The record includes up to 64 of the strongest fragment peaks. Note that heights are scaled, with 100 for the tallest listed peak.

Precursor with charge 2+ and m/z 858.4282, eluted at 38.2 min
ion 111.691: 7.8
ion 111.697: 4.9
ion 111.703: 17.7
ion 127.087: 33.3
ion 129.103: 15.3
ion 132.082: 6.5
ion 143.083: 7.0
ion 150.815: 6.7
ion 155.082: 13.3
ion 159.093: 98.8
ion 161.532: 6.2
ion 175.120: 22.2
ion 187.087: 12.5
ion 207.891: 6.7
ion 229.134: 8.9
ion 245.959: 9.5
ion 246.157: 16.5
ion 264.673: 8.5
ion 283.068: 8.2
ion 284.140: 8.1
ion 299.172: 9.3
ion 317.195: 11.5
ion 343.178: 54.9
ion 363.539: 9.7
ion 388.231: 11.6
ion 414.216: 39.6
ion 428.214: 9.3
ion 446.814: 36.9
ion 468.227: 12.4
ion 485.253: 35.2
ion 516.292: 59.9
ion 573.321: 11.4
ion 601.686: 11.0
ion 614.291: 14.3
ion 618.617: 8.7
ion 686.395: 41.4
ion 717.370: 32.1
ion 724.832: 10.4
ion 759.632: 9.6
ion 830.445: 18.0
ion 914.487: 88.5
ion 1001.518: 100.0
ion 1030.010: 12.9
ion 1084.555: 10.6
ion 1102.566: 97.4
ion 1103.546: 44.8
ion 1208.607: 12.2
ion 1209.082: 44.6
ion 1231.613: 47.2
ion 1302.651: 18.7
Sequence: GVWAAETSGGNGLGAAAAR [0.99]
PTMs: none
Elemental formula: C72H114N24O25
Calculated monoisotopic mass: 1714.8387 Da
Share of listed intensity explained: 65%
Bond coverage: 12 of 18
Taxon: Homo sapiens
Assigned peaks: {"175.120": "y1+ +R", "246.157": "y2+ +A", "317.195": "y3+ +A", "388.231": "y4+ +A", "516.292": "y6+ +GA", "686.395": "y8+ +GL", "914.487": "y11+ +GGN", "1001.518": "y12+ +S", "1102.566": "y13+ +T", "1231.613": "y14+ +E", "1302.651": "y15+ +A", "343.178": "b3+ +GVW", "414.216": "b4+ +A", "485.253": "b5+ +A", "614.291": "b6+ +E", "229.134": "y2-NH3+", "1084.555": "y13-H2O+", "129.103": "a2+", "143.083": "int AA", "299.172": "int GLGA", "159.093": "imm(W)"}

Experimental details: Sample organism: Homo sapiens. The fragments were produced by HCD.